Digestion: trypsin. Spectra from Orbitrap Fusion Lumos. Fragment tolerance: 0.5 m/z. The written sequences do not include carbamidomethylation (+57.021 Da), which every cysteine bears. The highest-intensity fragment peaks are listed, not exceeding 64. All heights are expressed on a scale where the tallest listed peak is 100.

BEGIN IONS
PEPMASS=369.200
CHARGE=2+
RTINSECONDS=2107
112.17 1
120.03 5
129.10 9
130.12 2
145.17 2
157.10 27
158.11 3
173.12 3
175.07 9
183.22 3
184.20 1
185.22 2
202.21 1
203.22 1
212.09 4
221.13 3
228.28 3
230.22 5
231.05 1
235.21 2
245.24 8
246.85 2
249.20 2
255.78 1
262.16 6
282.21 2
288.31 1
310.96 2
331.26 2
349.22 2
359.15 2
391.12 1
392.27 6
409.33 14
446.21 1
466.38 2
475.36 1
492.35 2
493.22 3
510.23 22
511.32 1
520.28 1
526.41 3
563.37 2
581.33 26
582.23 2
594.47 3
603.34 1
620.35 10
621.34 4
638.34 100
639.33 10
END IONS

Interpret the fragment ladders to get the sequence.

The 2+ precursor ion, m/z 369.200, has neutral mass 736.385 Da.

From a start of water plus a proton (19.018), the y ions read from the C-terminal end:
y1 175.07: +156.05 = R
y2 262.16: +87.09 = S
y3 409.33: +147.17 = F
y4 510.23: +100.90 = T
y5 581.33: +71.10 = A
y6 638.34: +57.01 = G
From: last y ion; to: whole peptide (MH+); difference: 99.05 = V

b ladder from the N-terminus, baseline proton = 1.007:
b? 157.10: +156.09 = a gap that could be R, or G + V
b? 228.28: +71.18 = A

It matches VGATFSR, which is 736.387 Da by calculation.

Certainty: confident
Peak labels:
120.03 F immonium
129.10 a2
157.10 b2
175.07 y1
228.28 b3
262.16 y2
392.27 y3-17
409.33 y3
493.22 y4-17
510.23 y4
511.32 y4 M+1
581.33 y5
582.23 y5 M+1
620.35 y6-18
638.34 y6
639.33 y6 M+1